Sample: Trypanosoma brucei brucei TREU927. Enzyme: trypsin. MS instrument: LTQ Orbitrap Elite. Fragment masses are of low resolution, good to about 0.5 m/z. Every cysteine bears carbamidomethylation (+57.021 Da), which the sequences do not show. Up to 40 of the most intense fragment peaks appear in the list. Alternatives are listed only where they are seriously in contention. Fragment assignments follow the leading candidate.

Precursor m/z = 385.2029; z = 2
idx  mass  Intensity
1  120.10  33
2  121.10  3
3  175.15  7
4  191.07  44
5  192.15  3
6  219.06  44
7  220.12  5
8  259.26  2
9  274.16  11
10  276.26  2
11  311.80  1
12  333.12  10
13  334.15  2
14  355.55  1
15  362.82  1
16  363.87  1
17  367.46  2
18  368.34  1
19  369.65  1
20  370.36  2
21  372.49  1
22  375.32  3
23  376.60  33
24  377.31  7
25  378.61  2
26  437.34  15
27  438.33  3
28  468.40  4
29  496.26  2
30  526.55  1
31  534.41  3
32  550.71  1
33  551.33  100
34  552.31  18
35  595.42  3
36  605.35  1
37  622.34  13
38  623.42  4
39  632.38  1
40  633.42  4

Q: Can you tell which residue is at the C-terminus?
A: That is arginine (R).

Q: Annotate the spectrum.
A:
immonium F 120.10
y1 175.15
a2 191.07
b2 219.06
y2-NH3 259.26
y3 333.12
precursor-H2O(2+) 376.60
b4 437.34
b4 iso1 438.33
y5-NH3 534.41
y5 551.33
y5 iso1 552.31
b6 595.42

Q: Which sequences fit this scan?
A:
* AFFAGTR | 0.85
* something else | 0.15

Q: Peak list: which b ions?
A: b2, b4 and b6.

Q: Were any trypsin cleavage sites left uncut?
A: Missed sites: 0.

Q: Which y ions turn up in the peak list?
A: y1, y3 and y5.